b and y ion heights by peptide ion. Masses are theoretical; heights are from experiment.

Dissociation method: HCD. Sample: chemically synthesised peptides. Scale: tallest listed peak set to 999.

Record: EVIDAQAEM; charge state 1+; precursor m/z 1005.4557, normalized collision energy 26
150.058/30 = y1+
229.118/350 = b2+
279.101/50 = y2+
342.202/140 = b3+
350.138/70 = y3+
457.229/250 = b4+
478.197/350 = y4+
528.266/519 = b5+
549.234/110 = y5+
656.325/689 = b6+
664.261/80 = y6+
727.362/999 = b7+
777.345/140 = y7+
856.405/509 = b8+

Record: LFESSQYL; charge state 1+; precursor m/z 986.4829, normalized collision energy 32
132.102/170 = y1+
261.160/999 = b2+
295.165/340 = y2+
390.202/519 = b3+
423.224/60 = y3+
477.234/190 = b4+
564.266/80 = b5+
692.325/130 = b6+
726.330/30 = y6+
855.388/90 = b7+

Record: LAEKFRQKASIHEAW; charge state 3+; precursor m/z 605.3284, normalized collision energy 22
185.128/235 = b2+
205.097/881 = y1+
276.134/705 = y2+
314.171/59 = b3+
405.177/118 = y3+
501.298/235 = b8++
636.875/118 = b11++
686.860/176 = y11++
705.404/764 = b12++
750.907/176 = y12++
769.926/881 = b13++
805.444/999 = b14++
813.389/59 = y7+
815.428/411 = y13++
850.947/118 = y14++

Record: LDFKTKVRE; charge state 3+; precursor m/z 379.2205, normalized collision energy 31
148.060/50 = y1+
229.118/70 = b2+
304.162/70 = y2+
316.690/20 = y5++
380.737/440 = y6++
403.230/160 = y3+
454.272/639 = y7++
504.282/30 = b4+
511.785/929 = y8++
531.325/300 = y4+
632.373/999 = y5+
760.468/220 = y6+

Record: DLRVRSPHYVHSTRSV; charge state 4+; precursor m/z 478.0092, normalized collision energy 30
118.086/58 = y1+
205.118/23 = y2+
229.118/46 = b2+
275.153/23 = y5++
320.698/58 = b5++
321.182/46 = b8+++
343.683/593 = y6++
361.219/23 = y3+
364.214/58 = b6++
375.537/93 = b9+++
385.219/23 = b3+
393.217/70 = y7++
408.560/70 = b10+++
454.246/360 = b11+++
462.267/174 = y4+
474.749/81 = y8++
475.916/23 = y12+++
481.270/639 = b8++
483.257/81 = b12+++
508.939/23 = y13+++
549.299/999 = y5+
562.802/581 = b9++
591.804/58 = y10++
612.336/906 = b10++
680.865/70 = b11++
686.358/360 = y6+
785.426/46 = y7+

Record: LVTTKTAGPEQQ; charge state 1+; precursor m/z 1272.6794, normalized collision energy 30
213.160/509 = b2+
275.135/420 = y2+
314.207/200 = b3+
415.255/130 = b4+
501.230/739 = y4+
543.350/460 = b5+
558.252/839 = y5+
629.289/480 = y6+
644.398/999 = b6+
715.435/839 = b7+
730.337/559 = y7+
772.456/599 = b8+
858.432/280 = y8+
998.552/130 = b10+
1060.527/200 = y10+